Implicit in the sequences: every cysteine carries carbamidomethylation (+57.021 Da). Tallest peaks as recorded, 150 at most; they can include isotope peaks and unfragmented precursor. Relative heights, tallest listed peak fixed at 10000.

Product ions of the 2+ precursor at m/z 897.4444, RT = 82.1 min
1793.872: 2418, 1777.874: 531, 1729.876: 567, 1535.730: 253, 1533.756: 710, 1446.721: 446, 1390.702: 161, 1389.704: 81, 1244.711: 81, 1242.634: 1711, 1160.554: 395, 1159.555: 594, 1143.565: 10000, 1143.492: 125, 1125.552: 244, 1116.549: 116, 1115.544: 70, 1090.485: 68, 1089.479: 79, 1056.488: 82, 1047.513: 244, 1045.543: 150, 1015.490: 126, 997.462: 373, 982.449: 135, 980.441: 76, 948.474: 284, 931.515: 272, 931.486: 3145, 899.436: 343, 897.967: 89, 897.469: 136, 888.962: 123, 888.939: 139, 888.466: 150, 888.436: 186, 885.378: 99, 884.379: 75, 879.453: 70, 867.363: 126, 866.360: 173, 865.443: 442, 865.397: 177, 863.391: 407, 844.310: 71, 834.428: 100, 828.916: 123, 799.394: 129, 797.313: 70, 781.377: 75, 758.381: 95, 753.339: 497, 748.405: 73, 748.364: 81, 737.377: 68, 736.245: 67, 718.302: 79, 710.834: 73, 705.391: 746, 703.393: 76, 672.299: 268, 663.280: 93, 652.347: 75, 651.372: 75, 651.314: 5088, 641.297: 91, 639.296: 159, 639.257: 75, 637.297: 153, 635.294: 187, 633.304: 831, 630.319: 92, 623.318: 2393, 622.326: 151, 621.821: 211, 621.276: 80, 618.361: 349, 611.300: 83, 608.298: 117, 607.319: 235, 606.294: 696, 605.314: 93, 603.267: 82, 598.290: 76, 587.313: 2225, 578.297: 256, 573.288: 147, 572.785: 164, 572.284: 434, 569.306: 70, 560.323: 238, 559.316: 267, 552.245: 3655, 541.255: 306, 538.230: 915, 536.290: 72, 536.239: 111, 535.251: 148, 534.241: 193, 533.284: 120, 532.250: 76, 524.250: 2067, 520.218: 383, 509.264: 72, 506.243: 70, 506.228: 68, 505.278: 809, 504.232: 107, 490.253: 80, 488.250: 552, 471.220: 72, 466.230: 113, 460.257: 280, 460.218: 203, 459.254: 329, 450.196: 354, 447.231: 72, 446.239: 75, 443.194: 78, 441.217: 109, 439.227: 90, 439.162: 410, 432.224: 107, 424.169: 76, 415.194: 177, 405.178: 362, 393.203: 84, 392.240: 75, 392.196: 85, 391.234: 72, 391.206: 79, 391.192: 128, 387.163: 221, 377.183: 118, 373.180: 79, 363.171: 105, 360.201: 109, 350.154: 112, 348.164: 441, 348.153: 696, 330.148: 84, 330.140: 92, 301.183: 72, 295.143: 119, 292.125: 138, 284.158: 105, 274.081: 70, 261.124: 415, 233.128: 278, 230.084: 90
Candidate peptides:
1) M[+15.9949]LSGFVPDPESLNMLK - 99%
Mods: oxidation on M1
Error: +0.2 ppm
Observed mass: 1792.874 Da
Stretches of unproven order: M1-L2, M14-K16
Peak annotations: 1143.565 is y10, 651.314 is b6, 552.245 is b5, 931.486 is y8, 1793.872 is prec, 623.318 is a6, 587.313 is b6-CH4SO, 524.250 is a5, 1242.634 is y11, 633.304 is b6-H2O, 505.278 is y4, 705.391 is y6, 1533.756 is y14, 348.153 is b3, 488.250 is y4-NH3, 1446.721 is y13, 865.443 is prec-CH4SO++, 572.284 is y10++, 261.124 is b2, 863.391 is b8, 405.178 is b4, 618.361 is y5, 541.255 is int. PESLN, 233.128 is a2, 672.299 is int. PESLNM, 1125.552 is y10-H2O, 387.163 is b4-H2O, 621.821 is y11++, 888.436 is prec-H2O++, 572.785 is y10++ iso1, 639.296 is int. PDPESL, 622.326 is y11++ iso1, 573.288 is y10++ iso2, 888.939 is prec-H2O++ iso1, 292.125 is int. SGF, 799.394 is b8-CH4SO, 391.192 is int. SGFV, 377.183 is a4, 284.158 is b3-CH4SO, 834.428 is y7, 758.381 is y14-H2O++, 330.148 is b3-H2O, 748.364 is b7, 1389.704 is y12, 1089.479 is b10, 391.234 is y3, 1090.485 is b10 iso1

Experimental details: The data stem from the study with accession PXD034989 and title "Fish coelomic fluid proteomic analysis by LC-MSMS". Digested with trypsin. Mass spectrometer: timsTOF Pro.